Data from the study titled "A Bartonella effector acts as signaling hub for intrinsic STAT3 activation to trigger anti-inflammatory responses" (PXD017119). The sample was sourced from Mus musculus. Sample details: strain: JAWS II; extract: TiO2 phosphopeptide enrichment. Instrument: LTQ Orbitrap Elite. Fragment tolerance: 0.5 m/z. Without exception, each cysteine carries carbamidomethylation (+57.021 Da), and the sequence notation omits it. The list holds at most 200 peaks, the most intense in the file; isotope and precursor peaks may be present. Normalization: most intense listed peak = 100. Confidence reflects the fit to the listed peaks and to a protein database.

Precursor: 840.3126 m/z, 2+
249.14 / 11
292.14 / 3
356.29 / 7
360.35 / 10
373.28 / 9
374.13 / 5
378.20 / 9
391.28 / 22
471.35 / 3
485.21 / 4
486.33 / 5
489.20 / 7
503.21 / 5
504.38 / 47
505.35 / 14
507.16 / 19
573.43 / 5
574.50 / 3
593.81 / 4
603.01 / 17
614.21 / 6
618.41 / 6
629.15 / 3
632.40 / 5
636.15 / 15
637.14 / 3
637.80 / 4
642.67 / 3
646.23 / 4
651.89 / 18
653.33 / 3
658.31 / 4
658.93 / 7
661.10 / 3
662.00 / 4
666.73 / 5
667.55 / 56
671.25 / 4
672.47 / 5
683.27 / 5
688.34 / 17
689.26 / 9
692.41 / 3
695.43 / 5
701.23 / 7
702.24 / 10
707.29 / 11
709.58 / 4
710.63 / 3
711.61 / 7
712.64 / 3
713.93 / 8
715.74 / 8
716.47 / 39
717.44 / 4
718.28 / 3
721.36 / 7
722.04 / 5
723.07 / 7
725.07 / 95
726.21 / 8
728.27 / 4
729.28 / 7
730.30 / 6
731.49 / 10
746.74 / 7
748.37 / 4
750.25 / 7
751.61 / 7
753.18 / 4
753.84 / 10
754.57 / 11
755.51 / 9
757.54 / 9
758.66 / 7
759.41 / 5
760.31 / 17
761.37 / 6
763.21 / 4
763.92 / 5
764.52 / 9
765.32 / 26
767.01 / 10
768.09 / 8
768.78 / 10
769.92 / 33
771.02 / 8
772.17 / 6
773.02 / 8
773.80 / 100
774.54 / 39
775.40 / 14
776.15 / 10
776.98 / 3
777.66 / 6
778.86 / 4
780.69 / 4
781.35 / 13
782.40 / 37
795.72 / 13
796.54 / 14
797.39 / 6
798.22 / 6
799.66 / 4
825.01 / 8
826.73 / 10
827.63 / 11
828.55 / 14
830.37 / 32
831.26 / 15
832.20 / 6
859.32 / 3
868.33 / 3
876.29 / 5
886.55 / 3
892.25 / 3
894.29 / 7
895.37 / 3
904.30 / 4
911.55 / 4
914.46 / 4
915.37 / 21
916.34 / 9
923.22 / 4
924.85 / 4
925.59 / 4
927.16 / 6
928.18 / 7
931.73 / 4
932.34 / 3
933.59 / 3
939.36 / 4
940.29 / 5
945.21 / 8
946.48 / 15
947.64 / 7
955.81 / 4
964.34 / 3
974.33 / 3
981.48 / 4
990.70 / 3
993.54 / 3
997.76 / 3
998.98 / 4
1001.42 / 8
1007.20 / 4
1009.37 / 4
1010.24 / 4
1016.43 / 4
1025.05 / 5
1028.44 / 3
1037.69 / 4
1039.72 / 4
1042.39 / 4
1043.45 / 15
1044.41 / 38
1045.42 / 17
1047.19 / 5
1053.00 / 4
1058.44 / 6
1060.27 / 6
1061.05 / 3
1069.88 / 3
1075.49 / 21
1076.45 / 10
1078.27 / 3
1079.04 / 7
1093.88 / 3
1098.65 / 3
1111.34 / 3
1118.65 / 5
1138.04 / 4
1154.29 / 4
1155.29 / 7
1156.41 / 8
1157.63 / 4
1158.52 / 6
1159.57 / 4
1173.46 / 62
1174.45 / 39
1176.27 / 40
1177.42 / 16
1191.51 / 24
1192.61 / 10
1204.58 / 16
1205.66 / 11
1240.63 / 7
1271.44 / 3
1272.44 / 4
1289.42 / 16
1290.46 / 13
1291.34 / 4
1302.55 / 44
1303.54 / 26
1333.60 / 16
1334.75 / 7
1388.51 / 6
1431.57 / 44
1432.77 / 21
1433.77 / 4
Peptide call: KYVIS[Phospho]DEEEEEDD (very high)
Chemical formula: C66H99N14O35P
Error: -1.7 ppm
Organism: Mus musculus
Annotated peaks: 249.14 y2, 378.20 y3, 507.16 y4, 636.15 y5, 765.32 y6, 894.29 y7, 1009.37 y8, 1176.27 y9, 1289.42 y10, 1388.51 y11, 292.14 b2, 391.28 b3, 504.38 b4, 671.25 b5, 915.37 b7, 1044.41 b8, 1173.46 b9, 1302.55 b10, 651.89 b10^2+, 1431.57 b11, 716.47 b11^2+, 773.80 b12^2+, 489.20 y4-H2O, 876.29 y7-H2O, 1078.27 y9-H3PO4, 1191.51 y10-H3PO4, 1271.44 y10-H2O, 373.28 b3-H2O, 486.33 b4-H2O, 573.43 b5-H3PO4, 653.33 b5-H2O, 688.34 b6-H3PO4, 946.48 b8-H3PO4, 1075.49 b9-H3PO4, 1156.41 b9-NH3, 1204.58 b10-H3PO4, 603.01 b10-H3PO4^2+, 1333.60 b11-H3PO4, 667.55 b11-H3PO4^2+, 725.07 b12-H3PO4^2+, 505.35 b4 M+1, 637.14 y5 M+1, 689.26 b6-H3PO4 M+1, 895.37 y7 M+1, 916.34 b7 M+1, 947.64 b8-H3PO4 M+1, 1045.42 b8 M+1, 1076.45 b9-H3PO4 M+1, 1174.45 b9 M+1, 1177.42 y9 M+1, 1192.61 y10-H3PO4 M+1, 1205.66 b10-H3PO4 M+1, 1303.54 b10 M+1, 1334.75 b11-H3PO4 M+1